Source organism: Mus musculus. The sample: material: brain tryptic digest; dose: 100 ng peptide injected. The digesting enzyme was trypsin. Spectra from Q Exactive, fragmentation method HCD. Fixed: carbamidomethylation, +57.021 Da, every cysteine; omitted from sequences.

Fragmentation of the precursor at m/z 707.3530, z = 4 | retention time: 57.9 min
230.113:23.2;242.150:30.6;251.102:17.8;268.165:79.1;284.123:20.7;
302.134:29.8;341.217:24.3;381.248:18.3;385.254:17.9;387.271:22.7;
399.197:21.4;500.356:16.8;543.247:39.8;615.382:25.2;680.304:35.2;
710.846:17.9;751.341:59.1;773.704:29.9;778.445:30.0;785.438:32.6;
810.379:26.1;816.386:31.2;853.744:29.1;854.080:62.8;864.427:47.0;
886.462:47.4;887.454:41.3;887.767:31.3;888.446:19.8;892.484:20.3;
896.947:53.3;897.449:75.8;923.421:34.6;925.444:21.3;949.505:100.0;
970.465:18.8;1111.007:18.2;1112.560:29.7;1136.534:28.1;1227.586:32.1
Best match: PAVLQVECHPYLAQNELIAHCHAR
P(correct): 90%
Mods: only the fixed ones | Elemental formula: C123H192N38O35S2 | Monoisotopic mass: 2825.3854 Da | Precursor error: -0.9 ppm | Taxon: Mus musculus | Order not fixed by the main ion series: P1-V3, Q5-C8, P10-E16, C21-R24
Explained peaks: b3 = 268.165, b8 = 897.449, y21+++ isotope = 854.080, y6 = 751.341, y15++ = 896.947, y7 = 864.427, y4 = 543.247, y5 = 680.304, y21+++ = 853.744, internal-VLQ = 341.217, b16++ = 925.444, y15-NH3++ = 888.446, b4 = 381.248